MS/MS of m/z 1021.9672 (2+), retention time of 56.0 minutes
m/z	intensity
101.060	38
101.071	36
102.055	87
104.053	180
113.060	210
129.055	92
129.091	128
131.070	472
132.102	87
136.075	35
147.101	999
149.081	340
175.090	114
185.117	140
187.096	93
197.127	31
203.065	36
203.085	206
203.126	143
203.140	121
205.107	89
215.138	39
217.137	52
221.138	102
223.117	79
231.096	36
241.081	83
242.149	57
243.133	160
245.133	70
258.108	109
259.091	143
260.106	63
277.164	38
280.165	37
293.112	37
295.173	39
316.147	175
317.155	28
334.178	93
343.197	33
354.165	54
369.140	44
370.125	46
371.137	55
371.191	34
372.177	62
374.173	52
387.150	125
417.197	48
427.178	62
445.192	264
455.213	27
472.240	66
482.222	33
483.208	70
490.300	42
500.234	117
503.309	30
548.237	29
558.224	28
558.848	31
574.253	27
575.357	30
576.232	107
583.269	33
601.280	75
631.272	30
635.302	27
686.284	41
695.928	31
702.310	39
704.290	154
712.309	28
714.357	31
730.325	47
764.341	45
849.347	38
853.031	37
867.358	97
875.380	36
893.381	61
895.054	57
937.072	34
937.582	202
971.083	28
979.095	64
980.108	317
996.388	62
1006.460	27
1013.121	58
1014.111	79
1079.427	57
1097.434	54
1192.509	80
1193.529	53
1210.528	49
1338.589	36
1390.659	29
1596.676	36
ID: SDLEMQYETLQEELMAL
Confidence: 99%
Modified residues: none | Molecular formula: C87H139N19O33S2 | Precursor mass error: -1.3 ppm | Matched intensity: 30% | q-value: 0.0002 | Protein: Keratin, type I cytoskeletal 9 (KRT9, P35527) | Protein positions: 272-288 | Organism: Homo sapiens | Precursor neutral mass: 2041.920 Da | Stretches of unproven order: S1-D2
Ion assignments:
101.071	immonium Q
102.055	immonium E
104.053	immonium M
132.102	y1
136.075	immonium Y
203.065	b2
203.140	y2
316.147	b3
334.178	y3
343.197	internal TLQ
354.165	internal EEL-H2O
369.140	internal QEE-H2O
371.191	internal LQE
372.177	internal EEL
374.173	internal LEM
387.150	internal QEE
417.197	a4
427.178	b4-H2O
445.192	b4
472.240	internal ETLQ
500.234	internal LQEE
548.237	a5
558.224	b5-H2O
576.232	b5
686.284	b6-H2O
704.290	b6
849.347	b7-H2O
867.358	b7
996.388	b8
1079.427	b9-H2O
1097.434	b9
1192.509	b10-H2O
1210.528	b10
1338.589	b11
1596.676	b13

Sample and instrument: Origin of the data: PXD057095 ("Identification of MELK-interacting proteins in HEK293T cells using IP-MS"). In terms of species, the sample is from Homo sapiens. Recorded for this sample: strain: HEK293T; material: cell lysate; extract: anti-FLAG immunoprecipitate, 3×FLAG peptide eluate; time: 48 h after transfection. The digest was prepared with trypsin. How were the spectra acquired? On Q Exactive HF, using HCD.